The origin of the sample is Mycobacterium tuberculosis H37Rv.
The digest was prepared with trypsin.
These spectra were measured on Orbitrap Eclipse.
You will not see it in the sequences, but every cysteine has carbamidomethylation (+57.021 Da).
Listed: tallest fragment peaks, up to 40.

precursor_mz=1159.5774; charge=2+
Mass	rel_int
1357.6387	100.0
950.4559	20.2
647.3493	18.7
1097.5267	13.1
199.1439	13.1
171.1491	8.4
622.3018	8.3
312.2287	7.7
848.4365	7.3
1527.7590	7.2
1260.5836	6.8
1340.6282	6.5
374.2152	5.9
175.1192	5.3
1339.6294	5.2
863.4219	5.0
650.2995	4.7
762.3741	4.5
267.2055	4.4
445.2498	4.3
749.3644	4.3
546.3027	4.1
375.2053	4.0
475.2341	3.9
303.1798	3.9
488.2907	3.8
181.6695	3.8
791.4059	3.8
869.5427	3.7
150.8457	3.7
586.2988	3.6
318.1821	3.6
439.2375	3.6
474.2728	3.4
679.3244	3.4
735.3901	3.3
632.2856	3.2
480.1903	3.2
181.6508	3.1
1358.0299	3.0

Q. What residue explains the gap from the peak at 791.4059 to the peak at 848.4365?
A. A residue mass of 57.0215, that of glycine (G), matches the observed gap of 57.0306.

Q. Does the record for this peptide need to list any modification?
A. Yes, specifically oxidation on M8.

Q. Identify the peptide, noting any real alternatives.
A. {"VVIFGAGM(+15.99)GLPYFSTDTTAAQR": "99%"}

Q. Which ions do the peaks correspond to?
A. 171.1491 -> a2, 175.1192 -> y1, 199.1439 -> b2, 303.1798 -> y2, 312.2287 -> b3, 318.1821 -> int IFG, 374.2152 -> y3, 445.2498 -> y4, 546.3027 -> y5, 647.3493 -> y6, 679.3244 -> y12(2+), 762.3741 -> y7, 791.4059 -> b8, 848.4365 -> b9, 863.4219 -> y8, 950.4559 -> y9, 1097.5267 -> y10, 1260.5836 -> y11, 1339.6294 -> y12-H2O, 1340.6282 -> y12-NH3, 1357.6387 -> y12, 1527.7590 -> y14